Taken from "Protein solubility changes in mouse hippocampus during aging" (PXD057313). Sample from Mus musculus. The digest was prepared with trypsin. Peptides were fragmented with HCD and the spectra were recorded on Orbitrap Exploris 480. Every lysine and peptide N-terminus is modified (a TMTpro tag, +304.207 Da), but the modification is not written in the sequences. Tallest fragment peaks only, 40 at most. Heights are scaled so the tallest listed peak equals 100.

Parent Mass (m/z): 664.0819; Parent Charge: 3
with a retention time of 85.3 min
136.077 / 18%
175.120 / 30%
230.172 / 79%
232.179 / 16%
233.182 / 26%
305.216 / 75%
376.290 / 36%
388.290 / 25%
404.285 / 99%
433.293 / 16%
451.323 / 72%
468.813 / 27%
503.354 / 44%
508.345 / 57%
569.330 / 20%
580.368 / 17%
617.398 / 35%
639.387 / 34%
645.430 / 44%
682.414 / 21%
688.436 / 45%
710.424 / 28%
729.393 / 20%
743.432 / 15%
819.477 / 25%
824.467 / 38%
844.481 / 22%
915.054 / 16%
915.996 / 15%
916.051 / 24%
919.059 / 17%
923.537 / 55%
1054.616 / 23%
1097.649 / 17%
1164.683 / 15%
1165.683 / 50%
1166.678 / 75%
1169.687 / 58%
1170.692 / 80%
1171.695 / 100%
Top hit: KQAPLTYEK (very likely, 90%)
Modified residues: only the fixed ones
Molecular formula: C73[13C]21H155N15[15N]6O24
Theoretical neutral mass: 1989.2080 Da
Precursor error: +7.9 ppm
Share of listed intensity explained: 19%
Bond coverage: 6 of 8
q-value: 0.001
Source protein: AT-rich interactive domain-containing protein 1A (Arid1a, A2BH40)
Protein positions: 2023-2031
Peak annotations: intact tag at 305.216 | y1 at 451.323 | b3^2+ at 468.813 | y6 at 1054.616 | y4 at 844.481 | imm(Y) at 136.077 | y2 at 580.368 | b2^2+ at 433.293 | y3 at 743.432